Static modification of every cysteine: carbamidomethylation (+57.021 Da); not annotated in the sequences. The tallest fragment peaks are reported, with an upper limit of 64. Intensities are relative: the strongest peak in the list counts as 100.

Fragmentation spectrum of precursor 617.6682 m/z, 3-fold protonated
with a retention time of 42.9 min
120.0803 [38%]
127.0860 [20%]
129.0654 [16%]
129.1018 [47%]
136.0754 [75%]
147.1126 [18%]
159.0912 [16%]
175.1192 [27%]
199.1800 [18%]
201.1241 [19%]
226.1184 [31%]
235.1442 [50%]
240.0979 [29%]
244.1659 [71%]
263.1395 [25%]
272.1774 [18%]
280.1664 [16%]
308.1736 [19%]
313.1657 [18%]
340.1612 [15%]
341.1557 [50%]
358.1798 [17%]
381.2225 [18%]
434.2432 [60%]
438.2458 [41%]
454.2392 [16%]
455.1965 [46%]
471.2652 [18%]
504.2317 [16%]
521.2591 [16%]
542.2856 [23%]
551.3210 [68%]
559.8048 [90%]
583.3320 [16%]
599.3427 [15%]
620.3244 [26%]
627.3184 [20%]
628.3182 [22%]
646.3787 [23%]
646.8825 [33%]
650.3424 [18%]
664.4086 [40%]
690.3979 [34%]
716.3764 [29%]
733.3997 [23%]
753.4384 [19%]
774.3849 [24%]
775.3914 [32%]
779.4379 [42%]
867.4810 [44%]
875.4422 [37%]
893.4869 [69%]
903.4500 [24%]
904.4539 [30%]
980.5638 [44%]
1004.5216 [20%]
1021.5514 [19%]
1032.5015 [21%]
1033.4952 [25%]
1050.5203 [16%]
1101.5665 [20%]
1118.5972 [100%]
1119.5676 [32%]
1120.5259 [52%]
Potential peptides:
#1 VYK(carb)WLPQNDLLGHPK | 0.85
#2 (carb)-VYKWLPQNDLLGHPK | 0.05
Chemical formula: C87H131N23O22 | Theoretical neutral mass: 1849.9839 Da | Bonds covered: 13 of 14 | Precursor neutral mass: 1849.983 Da | Order not shown by the fragments: V1-Y2
Marked peaks (best match): 147.1126 -> y1, 244.1659 -> y2, 381.2225 -> y3, 438.2458 -> y4, 551.3210 -> y5, 664.4086 -> y6, 779.4379 -> y7, 893.4869 -> y8, 1021.5514 -> y9, 1118.5972 -> y10, 559.8048 -> y10^2, 263.1395 -> b2, 434.2432 -> b3, 620.3244 -> b4, 733.3997 -> b5, 129.1018 -> y1-H2O, 1004.5216 -> y9-NH3, 1101.5665 -> y10-NH3, 716.3764 -> b5-NH3, 235.1442 -> a2, 226.1184 -> int(PQ), 308.1736 -> int(LGH), 340.1612 -> int(PQN), 136.0754 -> immonium Y, 159.0912 -> immonium W

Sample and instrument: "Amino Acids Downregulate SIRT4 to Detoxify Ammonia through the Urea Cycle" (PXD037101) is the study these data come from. Species: Mus musculus. Sample details: material: liver; extract: carbamyl-lysine peptide immunoenrichment. The proteins were cleaved with trypsin. These are HCD spectra acquired on Orbitrap Fusion Lumos.